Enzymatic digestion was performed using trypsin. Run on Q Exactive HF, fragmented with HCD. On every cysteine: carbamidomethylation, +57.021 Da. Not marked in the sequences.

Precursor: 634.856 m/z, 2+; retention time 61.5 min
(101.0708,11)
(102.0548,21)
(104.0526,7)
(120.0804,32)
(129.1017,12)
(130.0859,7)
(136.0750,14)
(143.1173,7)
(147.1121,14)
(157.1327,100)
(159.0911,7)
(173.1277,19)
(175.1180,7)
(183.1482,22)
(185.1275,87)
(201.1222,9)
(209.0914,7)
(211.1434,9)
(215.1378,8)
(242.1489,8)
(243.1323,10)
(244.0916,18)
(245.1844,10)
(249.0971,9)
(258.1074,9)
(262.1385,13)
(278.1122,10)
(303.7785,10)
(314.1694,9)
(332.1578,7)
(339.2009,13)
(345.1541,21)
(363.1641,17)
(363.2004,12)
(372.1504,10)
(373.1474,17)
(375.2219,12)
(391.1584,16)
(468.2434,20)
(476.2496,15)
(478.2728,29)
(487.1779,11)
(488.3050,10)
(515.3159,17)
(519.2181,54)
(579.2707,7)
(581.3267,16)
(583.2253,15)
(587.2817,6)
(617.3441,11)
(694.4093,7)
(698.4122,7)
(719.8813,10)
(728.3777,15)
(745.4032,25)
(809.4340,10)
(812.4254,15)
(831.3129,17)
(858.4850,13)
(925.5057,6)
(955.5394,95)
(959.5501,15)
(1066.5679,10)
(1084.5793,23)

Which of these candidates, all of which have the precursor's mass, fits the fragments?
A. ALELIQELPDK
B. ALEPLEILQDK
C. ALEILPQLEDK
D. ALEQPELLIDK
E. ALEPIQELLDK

Select E (ALEPIQELLDK). For the b and y ions, the match counts are 7 for A, 9 for B, 7 for C, 9 for D and 12 for E.

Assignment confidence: 0.99
Marked peaks: Imm-Q = 101.07; Imm-E = 102.05; y1-H2O = 129.10; y1-NH3 = 130.09; y1 = 147.11; a2 = 157.13; internal PI-CO = 183.15; b2 = 185.13; internal PI = 211.14; internal LE-CO = 215.14; internal IQ = 242.15; internal LE = 243.13; internal QE = 258.11; y2 = 262.14; b3 = 314.17; internal PIQ = 339.20; y3 = 375.22; internal EPIQ = 468.24; y8++ = 478.27; y4 = 488.31; internal PIQEL = 581.33; y5 = 617.34; internal PIQELL = 694.41; y6-NH3 = 728.38; y6 = 745.40; y7 = 858.49; y8 = 955.54; y9-H2O = 1066.57; y9 = 1084.58